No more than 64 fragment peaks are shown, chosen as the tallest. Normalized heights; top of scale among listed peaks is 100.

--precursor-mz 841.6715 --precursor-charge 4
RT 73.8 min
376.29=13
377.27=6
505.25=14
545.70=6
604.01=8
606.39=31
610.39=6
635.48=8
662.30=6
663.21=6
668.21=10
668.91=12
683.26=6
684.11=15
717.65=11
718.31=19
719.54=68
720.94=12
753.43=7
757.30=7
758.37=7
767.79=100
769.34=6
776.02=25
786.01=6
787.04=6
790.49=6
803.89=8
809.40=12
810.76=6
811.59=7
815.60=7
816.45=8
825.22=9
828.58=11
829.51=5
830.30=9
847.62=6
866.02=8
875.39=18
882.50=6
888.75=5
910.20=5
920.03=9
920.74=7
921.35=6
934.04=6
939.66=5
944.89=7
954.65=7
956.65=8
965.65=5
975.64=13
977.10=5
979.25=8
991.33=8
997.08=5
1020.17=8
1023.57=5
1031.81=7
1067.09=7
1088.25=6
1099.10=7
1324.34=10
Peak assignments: y1 at 376.29, y2 at 505.25, y3 at 606.39, y4 at 719.54, y15^2+ at 965.65, b8^2+ at 604.01, b9^2+ at 668.21, b10^2+ at 718.31, b11^2+ at 767.79, b13^2+ at 875.39, y5-H2O at 816.45
Suggested sequence: [TMT6plex]-EQELHNLLEVVSQC[Carbamidomethyl]C[Carbamidomethyl]EASSSDITEK[TMT6plex]
Certainty: high
Modifications: a TMT 6/10/11-plex tag on the N-terminus, carbamidomethylation on C14, carbamidomethylation on C15 and a TMT 6/10/11-plex tag on K25; Formula: C134[13C]8H233N35[15N]2O52S2; Calculated monoisotopic mass: 3362.6376 Da; Error: +5.7 ppm; Protein's organism: Homo sapiens

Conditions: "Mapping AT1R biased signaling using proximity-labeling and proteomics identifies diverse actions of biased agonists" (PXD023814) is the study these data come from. Biological source: Homo sapiens. The sample: material: cells (streptavidin-enriched proximity-labeled proteins); genotype: doxycycline-inducible AT1R-APEX overexpression; extract: biotin-streptavidin enrichment; method: TMT multiplexed labeling, Orbitrap. Protease used: trypsin. Fragmentation type: CID. Low-resolution MS/MS; allow 0.5 m/z on fragment masses.